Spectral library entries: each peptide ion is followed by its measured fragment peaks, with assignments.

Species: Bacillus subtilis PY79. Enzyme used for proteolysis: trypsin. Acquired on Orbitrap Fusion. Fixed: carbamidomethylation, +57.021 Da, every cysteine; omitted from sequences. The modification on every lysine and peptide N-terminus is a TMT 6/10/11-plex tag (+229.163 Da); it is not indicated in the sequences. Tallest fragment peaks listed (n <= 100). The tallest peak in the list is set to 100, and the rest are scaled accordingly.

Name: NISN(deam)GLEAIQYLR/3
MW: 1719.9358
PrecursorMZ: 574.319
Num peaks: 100
101.0713 3 Imm-Q
102.0553 11 Imm-E
110.0716 4
115.0869 2
120.0811 8
136.0761 6 Imm-Y
143.1183 5 int(GL-28)
145.0612 2
157.1340 7
158.0929 4 y1-17
171.1133 2 int(GL)
173.0926 3 int(EA-28)
175.1195 25 y1
176.1601 2
178.2314 2
201.0876 3 int(EA)
214.1193 4
215.1398 3 int(LE-28)
230.1710 17 cleaved tag
240.1351 2
242.1507 6 int(IQ)
243.1347 5 int(LE)
246.1246 2
247.1086 3
248.1817 6
259.2690 38
264.1352 4 int(QY-28)
271.1775 8 y2-17
274.1196 3
277.1557 3 int(YL)
288.2041 8 y2
292.1302 3 int(QY)
296.1615 2 int(LEA-18)
311.2195 2
312.1565 2
313.1882 6 int(AIQ)
314.1722 2 int(LEA)
316.2194 3 a1
343.1625 2
344.2144 26 b1
369.2503 3
376.2771 16
390.1497 2
405.2148 4 int(IQY)
424.2209 2
426.2002 3
429.3038 15 a2
434.2415 7 y3-17
447.3146 2
451.2680 25 y3
457.2990 31 b2
463.3095 5
473.3306 2
476.2521 2 int(AIQY)
497.3135 6
501.2829 2
503.2873 2 y8^2
516.3365 2 a3
526.3209 13 b3-18
544.2896 2
544.3315 31 b3
556.3649 2
560.3627 10
561.3162 10 y4-18
562.3010 12 y4-17
562.3429 2
563.3326 7
579.3272 58 y4
613.3535 2
634.3695 9
641.3477 4 b4-18
659.3589 34 b4
670.3746 4
688.3854 19 a5
692.4116 42 y5
698.3698 18 b5-18
705.4072 8
715.3807 3
716.3802 100 b5
728.4235 2
746.4265 3 y6-17
763.4490 60 y6
783.4587 6
801.4698 19 a6
806.4551 12
811.4547 4 b6-18
829.4645 39 b6
874.4811 13 y7-18
892.4922 46 y7
917.4858 4
930.5115 6 a7
935.4975 9
940.4961 3 b7-18
958.5073 27 b7
1001.5495 4 a8
1005.5752 3 y8
1029.5441 16 b8
1062.5968 2 y9
1177.6232 2 y10
1562.8020 2
Match confidence: near certain